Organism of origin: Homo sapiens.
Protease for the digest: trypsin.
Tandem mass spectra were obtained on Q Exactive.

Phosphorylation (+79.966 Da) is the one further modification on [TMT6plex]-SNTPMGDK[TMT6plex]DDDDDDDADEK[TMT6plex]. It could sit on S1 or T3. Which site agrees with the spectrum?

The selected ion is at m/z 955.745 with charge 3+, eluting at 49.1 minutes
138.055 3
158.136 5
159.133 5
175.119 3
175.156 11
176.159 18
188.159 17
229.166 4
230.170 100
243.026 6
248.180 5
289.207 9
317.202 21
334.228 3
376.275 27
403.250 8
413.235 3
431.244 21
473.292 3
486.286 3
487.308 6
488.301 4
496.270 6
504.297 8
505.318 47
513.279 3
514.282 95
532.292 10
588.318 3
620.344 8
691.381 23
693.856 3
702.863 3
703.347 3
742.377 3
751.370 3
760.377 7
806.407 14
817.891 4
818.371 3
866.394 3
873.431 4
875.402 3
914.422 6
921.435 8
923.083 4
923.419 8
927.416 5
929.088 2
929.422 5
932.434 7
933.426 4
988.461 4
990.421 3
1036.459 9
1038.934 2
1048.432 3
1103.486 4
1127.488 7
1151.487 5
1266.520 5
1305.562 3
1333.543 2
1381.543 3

Placement on T3 fits b_1 at 317.202 and b_2 at 431.244; placement on S1 does not. It sits on T3: [TMT6plex]-SNT[Phospho]PMGDK[TMT6plex]DDDDDDDADEK[TMT6plex].

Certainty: almost certain
Ions assigned: 376.28 is y_1 +K[TMT6plex], 505.32 is y_2 +E, 620.34 is y_3 +D, 691.38 is y_4 +A, 806.41 is y_5 +D, 921.44 is y_6 +D, 1036.46 is y_7 +D, 1151.49 is y_8 +D, 1266.52 is y_9 +D, 1381.54 is y_10 +D, 927.42 is y_12++ +K[TMT6plex]D, 1127.49 is y_16++, 317.20 is b_1 +[TMT6plex]-S, 431.24 is b_2 +N, 487.31 is y_2-H2O, 413.24 is b_2-H2O, 514.28 is b_3-H3PO4, 742.38 is b_5-H3PO4, 914.42 is b_7-H3PO4, 693.86 is b_9-H3PO4++, 751.37 is b_10-H3PO4++, 866.39 is b_12-H3PO4++, 1038.93 is b_15-H3PO4++, 289.21 is a_1, 403.25 is a_2, 923.08 is parent-H3PO4+++, 473.29 is internal-DK[TMT6plex], 588.32 is internal-DK[TMT6plex]D, 703.35 is internal-DK[TMT6plex]DD, 873.43 is internal-PMGDK[TMT6plex]D, 230.17 is intact tag, 923.42 is parent-H3PO4+++ isotope